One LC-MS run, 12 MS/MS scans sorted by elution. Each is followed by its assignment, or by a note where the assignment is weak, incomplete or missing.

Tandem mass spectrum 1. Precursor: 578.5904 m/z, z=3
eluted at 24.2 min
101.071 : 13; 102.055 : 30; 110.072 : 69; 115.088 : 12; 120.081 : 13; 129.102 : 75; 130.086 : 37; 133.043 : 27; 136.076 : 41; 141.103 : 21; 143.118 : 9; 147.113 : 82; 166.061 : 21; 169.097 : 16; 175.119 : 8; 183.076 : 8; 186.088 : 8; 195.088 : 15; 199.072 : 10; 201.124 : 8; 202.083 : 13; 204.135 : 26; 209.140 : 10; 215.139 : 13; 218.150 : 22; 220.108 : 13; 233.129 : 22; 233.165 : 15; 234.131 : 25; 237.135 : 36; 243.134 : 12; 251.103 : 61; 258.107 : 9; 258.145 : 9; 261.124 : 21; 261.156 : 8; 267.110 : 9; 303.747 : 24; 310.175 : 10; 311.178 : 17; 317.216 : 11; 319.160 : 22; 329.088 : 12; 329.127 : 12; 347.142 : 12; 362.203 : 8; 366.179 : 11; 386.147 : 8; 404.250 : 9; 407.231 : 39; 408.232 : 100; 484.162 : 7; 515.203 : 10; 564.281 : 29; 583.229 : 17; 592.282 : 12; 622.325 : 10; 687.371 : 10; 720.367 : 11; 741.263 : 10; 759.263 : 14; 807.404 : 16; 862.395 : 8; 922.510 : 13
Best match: SNM(ox)GHSEPASGVC(cam)SVAK [confident]
Modifications: oxidation on M3 and carbamidomethylation on C13
Theoretical neutral mass: 1732.7509 Da
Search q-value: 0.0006
Order not fixed by the main ion series: S1-N2, M3-E7, P8-A9, G11-V12
Fragment assignments: 147.113 -> y1, 129.102 -> y1-H2O, 110.072 -> imm. H, 130.086 -> y1-NH3, 102.055 -> imm. E, 564.281 -> y5, 133.043 -> imm. C(cam), 218.150 -> y2, 807.404 -> y8, 759.263 -> b7, 202.083 -> b2, 317.216 -> y3, 720.367 -> y7, 741.263 -> b7-H2O, 404.250 -> y4, 258.145 -> SVA internal, 201.124 -> y2-NH3

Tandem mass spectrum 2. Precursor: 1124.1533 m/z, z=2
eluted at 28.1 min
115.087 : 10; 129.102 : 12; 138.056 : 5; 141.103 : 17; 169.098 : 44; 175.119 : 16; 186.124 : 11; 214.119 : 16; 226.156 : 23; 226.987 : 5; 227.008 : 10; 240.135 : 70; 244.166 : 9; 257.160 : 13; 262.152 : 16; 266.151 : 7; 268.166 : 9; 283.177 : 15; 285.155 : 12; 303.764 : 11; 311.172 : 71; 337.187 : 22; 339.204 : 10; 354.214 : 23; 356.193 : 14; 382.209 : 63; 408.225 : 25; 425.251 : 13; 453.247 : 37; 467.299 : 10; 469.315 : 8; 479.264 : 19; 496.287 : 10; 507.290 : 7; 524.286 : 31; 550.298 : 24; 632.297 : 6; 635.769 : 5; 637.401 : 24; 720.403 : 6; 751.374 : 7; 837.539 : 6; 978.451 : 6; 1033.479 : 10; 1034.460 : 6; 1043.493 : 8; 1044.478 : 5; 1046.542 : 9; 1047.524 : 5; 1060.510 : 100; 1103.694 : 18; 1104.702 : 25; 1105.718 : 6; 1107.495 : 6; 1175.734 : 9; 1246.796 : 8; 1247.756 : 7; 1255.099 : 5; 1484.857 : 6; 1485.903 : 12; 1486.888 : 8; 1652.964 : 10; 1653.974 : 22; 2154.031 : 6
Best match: AAAPAAAAPAPAAAAPAVAKPAPKPK [probable]
Modifications: none
Theoretical neutral mass: 2246.2899 Da
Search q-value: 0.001
Order not fixed by the main ion series: A8-A15, P16-K20, P21-A22, P23-K24, P25-K26
Fragment assignments: 311.172 -> b4, 240.135 -> AAP internal, 382.209 -> b5, 453.247 -> b6, 524.286 -> b7, 408.225 -> PAPAA internal, 637.401 -> y6, 226.156 -> y2-H2O, 354.214 -> a5, 337.187 -> APAP internal, 479.264 -> PAAAAP internal, 1103.694 -> y11, 214.119 -> b3, 283.177 -> a4, 425.251 -> a6, 285.155 -> AAAA internal, 129.102 -> y1-H2O, 186.124 -> a3, 339.204 -> APAV internal, 115.087 -> a2, 467.299 -> PAVAK internal, 496.287 -> a7, 268.166 -> PAV internal, 244.166 -> y2, 469.315 -> y4, 266.151 -> PAP internal

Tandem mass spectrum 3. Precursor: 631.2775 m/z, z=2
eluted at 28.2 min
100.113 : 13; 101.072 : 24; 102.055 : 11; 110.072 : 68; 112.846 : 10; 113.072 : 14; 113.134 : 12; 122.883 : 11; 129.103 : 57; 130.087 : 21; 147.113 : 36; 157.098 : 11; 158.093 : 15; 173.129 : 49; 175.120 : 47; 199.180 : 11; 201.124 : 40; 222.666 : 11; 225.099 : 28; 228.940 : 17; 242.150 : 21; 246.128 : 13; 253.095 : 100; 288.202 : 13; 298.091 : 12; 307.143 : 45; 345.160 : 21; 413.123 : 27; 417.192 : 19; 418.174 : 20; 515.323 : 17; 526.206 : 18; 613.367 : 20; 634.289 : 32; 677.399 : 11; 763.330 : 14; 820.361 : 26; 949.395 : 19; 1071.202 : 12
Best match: DHC(cam)IAMVQC(cam)K [confident]
Modifications: carbamidomethylation on C3 and carbamidomethylation on C9
Theoretical neutral mass: 1260.5413 Da
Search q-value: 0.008
Order not fixed by the main ion series: D1-H2, A5-Q8
Fragment assignments: 253.095 -> b2, 110.072 -> imm. H, 129.103 -> y1-H2O, 307.143 -> y2, 147.113 -> y1, 225.099 -> a2, 413.123 -> b3, 101.072 -> imm. Q, 345.160 -> C(cam)IA internal, 130.087 -> y1-NH3, 418.174 -> y3-NH3, 417.192 -> y3-H2O, 526.206 -> b4

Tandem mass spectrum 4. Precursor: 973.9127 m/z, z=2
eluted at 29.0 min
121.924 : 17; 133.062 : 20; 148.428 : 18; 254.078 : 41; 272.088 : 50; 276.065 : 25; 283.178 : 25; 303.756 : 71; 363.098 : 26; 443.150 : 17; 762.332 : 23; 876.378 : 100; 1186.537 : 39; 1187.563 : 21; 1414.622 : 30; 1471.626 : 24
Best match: DC(cam)SLGGGGGPGGVGGGGGGGGGGMR [probable]
Modifications: carbamidomethylation on C2
Theoretical neutral mass: 1945.8119 Da
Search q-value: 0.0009
Order not fixed by the main ion series: D1-C2, P10-V13, G16-R25
Fragment assignments: 876.378 -> y12, 1186.537 -> y16, 1414.622 -> y20, 363.098 -> b3, 276.065 -> b2, 1471.626 -> y21, 762.332 -> y10

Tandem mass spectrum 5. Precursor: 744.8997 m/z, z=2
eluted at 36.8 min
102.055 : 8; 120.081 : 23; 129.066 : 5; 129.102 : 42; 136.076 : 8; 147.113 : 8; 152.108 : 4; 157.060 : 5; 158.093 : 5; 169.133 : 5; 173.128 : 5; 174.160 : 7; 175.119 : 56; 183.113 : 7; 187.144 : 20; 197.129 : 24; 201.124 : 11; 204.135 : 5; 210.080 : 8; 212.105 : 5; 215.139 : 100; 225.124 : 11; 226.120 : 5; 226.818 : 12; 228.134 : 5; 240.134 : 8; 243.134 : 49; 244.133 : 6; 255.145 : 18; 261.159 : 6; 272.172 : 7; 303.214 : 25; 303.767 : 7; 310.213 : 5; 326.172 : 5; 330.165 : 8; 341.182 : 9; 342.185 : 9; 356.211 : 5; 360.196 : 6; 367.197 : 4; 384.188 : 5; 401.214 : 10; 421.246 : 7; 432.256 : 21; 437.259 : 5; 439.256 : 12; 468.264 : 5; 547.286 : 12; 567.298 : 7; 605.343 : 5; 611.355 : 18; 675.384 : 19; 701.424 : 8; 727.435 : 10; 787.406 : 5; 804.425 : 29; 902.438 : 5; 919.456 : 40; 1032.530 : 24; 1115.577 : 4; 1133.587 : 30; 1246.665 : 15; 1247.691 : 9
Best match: ELLTLDEKDEKR [confident]
Modifications: none
Theoretical neutral mass: 1487.7831 Da
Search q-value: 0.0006
Order not fixed by the main ion series: E1-L2
Fragment assignments: 215.139 -> a2, 175.119 -> y1, 243.134 -> b2, 919.456 -> y7, 1133.587 -> y9, 804.425 -> y6, 303.214 -> y2, 1032.530 -> y8, 432.256 -> y3, 675.384 -> y5, 1246.665 -> y10, 439.256 -> b4-H2O, 547.286 -> y4, 225.124 -> b2-H2O, 102.055 -> a1, 330.165 -> TLD internal, 567.298 -> y9++, 902.438 -> y7-NH3, 787.406 -> y6-NH3, 158.093 -> y1-NH3, 356.211 -> b3, 1115.577 -> y9-H2O

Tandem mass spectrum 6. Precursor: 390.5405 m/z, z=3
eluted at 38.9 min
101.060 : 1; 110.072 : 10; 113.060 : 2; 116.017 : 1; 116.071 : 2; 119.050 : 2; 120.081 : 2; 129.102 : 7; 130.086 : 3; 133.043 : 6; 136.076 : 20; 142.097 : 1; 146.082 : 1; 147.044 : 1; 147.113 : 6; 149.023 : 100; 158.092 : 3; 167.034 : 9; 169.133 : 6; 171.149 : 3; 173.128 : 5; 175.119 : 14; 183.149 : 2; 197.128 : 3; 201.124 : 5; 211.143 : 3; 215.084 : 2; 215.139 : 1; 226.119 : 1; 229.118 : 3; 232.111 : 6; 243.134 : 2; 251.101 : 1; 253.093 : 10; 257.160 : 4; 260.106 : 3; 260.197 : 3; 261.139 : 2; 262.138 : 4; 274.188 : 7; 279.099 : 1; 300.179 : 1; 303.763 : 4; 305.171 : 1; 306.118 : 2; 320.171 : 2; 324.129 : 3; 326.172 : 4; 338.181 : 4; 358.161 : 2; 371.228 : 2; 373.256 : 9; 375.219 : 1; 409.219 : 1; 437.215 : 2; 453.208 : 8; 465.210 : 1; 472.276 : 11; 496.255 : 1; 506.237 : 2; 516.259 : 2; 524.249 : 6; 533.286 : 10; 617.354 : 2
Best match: SIHDAIC(cam)VVR [possible]; alternatively SLHDALC(cam)VVR [possible]
Fragment assignments (top candidate): 175.119 -> y1, 110.072 -> imm. H, 533.286 -> y4, 373.256 -> y3, 453.208 -> b4, 274.188 -> y2, 133.043 -> imm. C(cam), 524.249 -> b5, 201.124 -> b2, 173.128 -> a2, 338.181 -> b3, 257.160 -> y2-NH3, 158.092 -> y1-NH3, 324.129 -> HDA internal, 320.171 -> b3-H2O, 506.237 -> b5-H2O, 516.259 -> y4-NH3, 437.215 -> IHDA internal, 496.255 -> a5

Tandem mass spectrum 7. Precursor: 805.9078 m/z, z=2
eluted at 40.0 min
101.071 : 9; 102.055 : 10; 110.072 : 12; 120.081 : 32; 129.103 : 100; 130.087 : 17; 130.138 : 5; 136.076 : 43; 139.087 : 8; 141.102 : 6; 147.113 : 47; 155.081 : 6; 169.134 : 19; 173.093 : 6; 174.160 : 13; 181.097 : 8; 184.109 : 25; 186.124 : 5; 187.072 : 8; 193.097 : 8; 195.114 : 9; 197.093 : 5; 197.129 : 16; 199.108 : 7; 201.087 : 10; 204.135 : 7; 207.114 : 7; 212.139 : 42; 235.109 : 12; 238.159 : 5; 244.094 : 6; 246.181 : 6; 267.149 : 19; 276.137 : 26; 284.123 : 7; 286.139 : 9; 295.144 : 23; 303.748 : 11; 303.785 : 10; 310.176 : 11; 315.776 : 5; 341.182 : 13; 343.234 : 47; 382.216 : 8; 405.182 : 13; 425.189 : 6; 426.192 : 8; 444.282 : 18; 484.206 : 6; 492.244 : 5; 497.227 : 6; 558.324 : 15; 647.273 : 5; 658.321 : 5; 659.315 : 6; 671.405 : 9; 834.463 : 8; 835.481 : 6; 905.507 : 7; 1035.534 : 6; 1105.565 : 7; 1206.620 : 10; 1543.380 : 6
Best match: M(ox)KETAEAYLNTPVK [confident]
Modifications: oxidation on M1
Theoretical neutral mass: 1609.8022 Da
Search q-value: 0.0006
Order not fixed by the main ion series: M1-K2, T4-E6
Fragment assignments: 129.103 -> y1-H2O, 343.234 -> y3, 147.113 -> y1, 136.076 -> imm. Y, 212.139 -> b2-CH4SO, 276.137 -> b2, 444.282 -> y4, 130.087 -> y1-NH3, 558.324 -> y5, 341.182 -> b3-CH4SO, 405.182 -> b3, 102.055 -> imm. E, 671.405 -> y6, 834.463 -> y7, 905.507 -> y8, 246.181 -> y2, 492.244 -> YLNT internal

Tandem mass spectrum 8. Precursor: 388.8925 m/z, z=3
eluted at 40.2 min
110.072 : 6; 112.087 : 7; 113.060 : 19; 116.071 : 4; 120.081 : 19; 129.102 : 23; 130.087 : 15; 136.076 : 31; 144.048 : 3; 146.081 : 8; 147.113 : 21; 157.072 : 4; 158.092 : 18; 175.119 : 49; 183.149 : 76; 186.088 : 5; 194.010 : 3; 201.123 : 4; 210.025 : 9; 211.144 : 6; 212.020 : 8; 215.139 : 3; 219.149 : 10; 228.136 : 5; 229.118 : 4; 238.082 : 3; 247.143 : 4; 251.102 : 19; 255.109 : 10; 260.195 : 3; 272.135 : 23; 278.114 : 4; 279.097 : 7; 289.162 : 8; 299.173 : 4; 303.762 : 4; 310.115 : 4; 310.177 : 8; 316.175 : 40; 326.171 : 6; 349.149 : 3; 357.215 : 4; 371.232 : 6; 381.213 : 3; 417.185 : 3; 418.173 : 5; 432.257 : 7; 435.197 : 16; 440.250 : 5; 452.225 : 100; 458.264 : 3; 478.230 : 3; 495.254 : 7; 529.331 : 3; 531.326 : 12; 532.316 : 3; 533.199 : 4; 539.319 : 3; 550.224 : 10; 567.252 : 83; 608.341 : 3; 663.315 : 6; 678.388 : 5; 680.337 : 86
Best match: KLDTVINAYK [probable]
Modifications: none
Theoretical neutral mass: 1163.6550 Da
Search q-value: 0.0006
Order not fixed by the main ion series: K1-D3
Fragment assignments: 136.076 -> imm. Y, 129.102 -> y1-H2O, 147.113 -> y1, 130.087 -> y1-NH3, 310.177 -> y2, 495.254 -> y4, 440.250 -> b4-H2O, 357.215 -> b3, 458.264 -> b4, 478.230 -> y4-NH3, 381.213 -> y3, 539.319 -> b5-H2O, 608.341 -> y5

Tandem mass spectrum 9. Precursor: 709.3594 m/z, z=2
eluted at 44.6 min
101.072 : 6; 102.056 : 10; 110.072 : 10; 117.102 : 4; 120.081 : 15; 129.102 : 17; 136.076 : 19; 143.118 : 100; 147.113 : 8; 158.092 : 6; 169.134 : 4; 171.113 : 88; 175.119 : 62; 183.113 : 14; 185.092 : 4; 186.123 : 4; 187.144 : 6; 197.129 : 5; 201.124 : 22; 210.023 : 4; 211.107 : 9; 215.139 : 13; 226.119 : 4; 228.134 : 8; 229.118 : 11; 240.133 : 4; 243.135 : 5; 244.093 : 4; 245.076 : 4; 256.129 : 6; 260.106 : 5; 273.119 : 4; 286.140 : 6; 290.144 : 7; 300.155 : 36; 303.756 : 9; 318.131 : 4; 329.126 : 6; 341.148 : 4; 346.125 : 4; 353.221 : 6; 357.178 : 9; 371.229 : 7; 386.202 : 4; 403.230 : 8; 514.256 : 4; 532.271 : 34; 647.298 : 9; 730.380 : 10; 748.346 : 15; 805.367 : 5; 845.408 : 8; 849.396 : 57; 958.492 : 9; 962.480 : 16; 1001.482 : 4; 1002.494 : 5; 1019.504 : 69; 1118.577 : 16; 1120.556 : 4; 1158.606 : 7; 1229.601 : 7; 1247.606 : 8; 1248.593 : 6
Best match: AVEVGITTDELDR [confident]
Modifications: none
Theoretical neutral mass: 1416.7096 Da
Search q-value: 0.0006
Order not fixed by the main ion series: A1-V2
Fragment assignments: 143.118 -> a2, 171.113 -> b2, 1019.504 -> y9, 175.119 -> y1, 849.396 -> y7, 300.155 -> b3, 532.271 -> y4, 201.124 -> VE-CO internal, 1118.577 -> y10, 962.480 -> y8, 748.346 -> y6, 215.139 -> IT internal, 229.118 -> VE internal, 102.056 -> imm. E, 647.298 -> y5, 211.107 -> VE-H2O internal, 1247.606 -> y11, 403.230 -> y3, 371.229 -> VGIT internal, 290.144 -> y2, 1229.601 -> y11-H2O, 187.144 -> IT-CO internal, 158.092 -> y1-NH3, 286.140 -> EVG internal, 197.129 -> IT-H2O internal, 243.135 -> EL internal, 346.125 -> TDE internal, 514.256 -> y4-H2O, 386.202 -> y3-NH3, 1001.482 -> y9-H2O, 273.119 -> y2-NH3, 318.131 -> TTD internal, 245.076 -> DE internal

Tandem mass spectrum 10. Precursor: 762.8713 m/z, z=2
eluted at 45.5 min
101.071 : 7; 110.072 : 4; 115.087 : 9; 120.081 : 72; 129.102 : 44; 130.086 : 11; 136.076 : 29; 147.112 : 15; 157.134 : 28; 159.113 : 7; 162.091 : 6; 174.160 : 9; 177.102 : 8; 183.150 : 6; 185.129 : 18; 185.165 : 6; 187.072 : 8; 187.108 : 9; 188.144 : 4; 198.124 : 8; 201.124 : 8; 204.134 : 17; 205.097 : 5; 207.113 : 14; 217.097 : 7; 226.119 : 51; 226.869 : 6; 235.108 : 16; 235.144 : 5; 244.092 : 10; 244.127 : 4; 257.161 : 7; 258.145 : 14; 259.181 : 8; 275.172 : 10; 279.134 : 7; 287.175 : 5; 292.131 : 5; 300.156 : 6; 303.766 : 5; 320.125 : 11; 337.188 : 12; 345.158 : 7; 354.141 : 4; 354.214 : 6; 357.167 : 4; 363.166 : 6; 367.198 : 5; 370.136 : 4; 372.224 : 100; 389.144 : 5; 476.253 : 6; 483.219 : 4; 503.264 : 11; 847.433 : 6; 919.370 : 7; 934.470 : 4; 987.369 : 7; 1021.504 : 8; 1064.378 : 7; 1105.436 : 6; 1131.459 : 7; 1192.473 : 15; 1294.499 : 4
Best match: LADGFSSGSSLMPQK [confident]
Modifications: none
Theoretical neutral mass: 1523.7290 Da
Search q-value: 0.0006
Order not fixed by the main ion series: L1-A2, G4-F5, G8-L11
Fragment assignments: 372.224 -> y3, 120.081 -> imm. F, 129.102 -> y1-H2O, 157.134 -> a2, 185.129 -> b2, 147.112 -> y1, 258.145 -> y2-NH3, 130.086 -> y1-NH3, 503.264 -> y4, 320.125 -> DGF internal, 244.092 -> ADG internal, 275.172 -> y2, 1021.504 -> y10, 257.161 -> y2-H2O, 101.071 -> imm. Q, 354.214 -> y3-H2O, 847.433 -> y8, 300.156 -> b3, 292.131 -> GFS internal, 934.470 -> y9

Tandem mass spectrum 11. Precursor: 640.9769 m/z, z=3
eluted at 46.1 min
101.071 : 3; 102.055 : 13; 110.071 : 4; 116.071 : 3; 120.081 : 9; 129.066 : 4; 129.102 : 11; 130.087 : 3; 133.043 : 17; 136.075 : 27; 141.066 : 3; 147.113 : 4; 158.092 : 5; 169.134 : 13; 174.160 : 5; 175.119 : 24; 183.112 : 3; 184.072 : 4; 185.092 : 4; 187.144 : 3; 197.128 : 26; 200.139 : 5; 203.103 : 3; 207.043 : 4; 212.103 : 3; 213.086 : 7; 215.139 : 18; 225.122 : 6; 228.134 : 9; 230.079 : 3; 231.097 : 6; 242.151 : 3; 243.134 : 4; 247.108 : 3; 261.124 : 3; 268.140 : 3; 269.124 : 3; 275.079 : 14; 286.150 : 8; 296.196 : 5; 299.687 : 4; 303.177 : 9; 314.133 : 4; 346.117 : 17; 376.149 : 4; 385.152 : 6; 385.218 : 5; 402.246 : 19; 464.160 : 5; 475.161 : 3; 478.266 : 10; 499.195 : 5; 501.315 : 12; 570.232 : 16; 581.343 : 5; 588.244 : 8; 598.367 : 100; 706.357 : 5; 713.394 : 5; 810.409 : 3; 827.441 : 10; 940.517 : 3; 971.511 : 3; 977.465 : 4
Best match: EIC(cam)NAYTELNDPVVQR [confident]
Modifications: carbamidomethylation on C3
Theoretical neutral mass: 1919.9047 Da
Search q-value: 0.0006
Order not fixed by the main ion series: E1-I2, C3-A5, Y6-E8
Fragment assignments: 598.367 -> y5, 136.075 -> imm. Y, 197.128 -> PV internal, 175.119 -> y1, 402.246 -> y3, 215.139 -> a2, 133.043 -> imm. C(cam), 346.117 -> C(cam)NA internal, 570.232 -> b5-H2O, 275.079 -> C(cam)N internal, 169.134 -> PV-CO internal, 102.055 -> a1, 501.315 -> y4, 827.441 -> y7, 228.134 -> LN internal, 303.177 -> y2, 588.244 -> b5, 286.150 -> y2-NH3, 213.086 -> DP internal, 231.097 -> TE internal, 225.122 -> b2-H2O, 385.152 -> b3-H2O, 713.394 -> y6, 296.196 -> PVV internal, 581.343 -> y5-NH3, 200.139 -> LN-CO internal, 499.195 -> b4-H2O, 158.092 -> y1-NH3, 385.218 -> y3-NH3, 243.134 -> b2, 299.687 -> y5++, 185.092 -> DP-CO internal, 230.079 -> ND internal, 101.071 -> imm. Q, 940.517 -> y8, 203.103 -> TE-CO internal, 810.409 -> y7-NH3

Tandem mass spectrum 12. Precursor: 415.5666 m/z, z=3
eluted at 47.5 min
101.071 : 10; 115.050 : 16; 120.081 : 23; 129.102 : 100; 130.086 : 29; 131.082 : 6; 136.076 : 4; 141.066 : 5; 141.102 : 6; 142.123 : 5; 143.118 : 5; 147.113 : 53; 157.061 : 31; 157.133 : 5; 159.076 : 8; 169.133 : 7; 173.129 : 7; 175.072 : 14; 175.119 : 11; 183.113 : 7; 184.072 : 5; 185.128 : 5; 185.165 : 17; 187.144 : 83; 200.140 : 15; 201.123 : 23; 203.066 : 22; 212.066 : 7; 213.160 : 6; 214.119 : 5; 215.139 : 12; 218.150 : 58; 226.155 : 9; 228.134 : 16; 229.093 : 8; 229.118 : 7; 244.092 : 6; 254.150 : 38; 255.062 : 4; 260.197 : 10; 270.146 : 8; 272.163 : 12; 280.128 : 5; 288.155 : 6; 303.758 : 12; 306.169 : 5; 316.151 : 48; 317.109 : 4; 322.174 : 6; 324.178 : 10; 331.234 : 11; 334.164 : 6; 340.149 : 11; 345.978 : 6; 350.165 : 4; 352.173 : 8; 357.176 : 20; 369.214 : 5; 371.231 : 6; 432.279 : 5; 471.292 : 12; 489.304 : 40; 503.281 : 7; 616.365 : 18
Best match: SDLVNNLGTIAK [confident]
Modifications: none
Theoretical neutral mass: 1243.6772 Da
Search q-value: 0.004
Order not fixed by the main ion series: S1-D2, V4-L7
Fragment assignments: 129.102 -> y1-H2O, 218.150 -> y2, 147.113 -> y1, 316.151 -> b3, 489.304 -> y5, 254.150 -> LGT-H2O internal, 130.086 -> y1-NH3, 201.123 -> y2-NH3, 203.066 -> b2, 200.140 -> y2-H2O, 175.072 -> a2, 471.292 -> y5-H2O, 272.163 -> LGT internal, 331.234 -> y3, 288.155 -> a3, 432.279 -> y4

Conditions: Sample species: Drosophila melanogaster. The study asks how Drosophila Neuroligin 2 (DNlg2) controls F-actin assembly at the neuromuscular junction. Mass spectrometry was used to find DNlg2-interacting proteins. One experiment used GFP-Trap pull-down of EGFP-tagged DNlg2 against a GFP-only control. The other used GST pull-downs of the extracellular and intracellular DNlg2 fragments incubated with adult fly head lysate. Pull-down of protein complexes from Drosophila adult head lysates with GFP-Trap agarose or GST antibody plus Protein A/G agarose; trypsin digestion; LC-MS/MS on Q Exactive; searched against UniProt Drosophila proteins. Conditions of this sample: extract: affinity pull-down. Digested with trypsin. Instrument used: Q Exactive. Fragmentation used: HCD.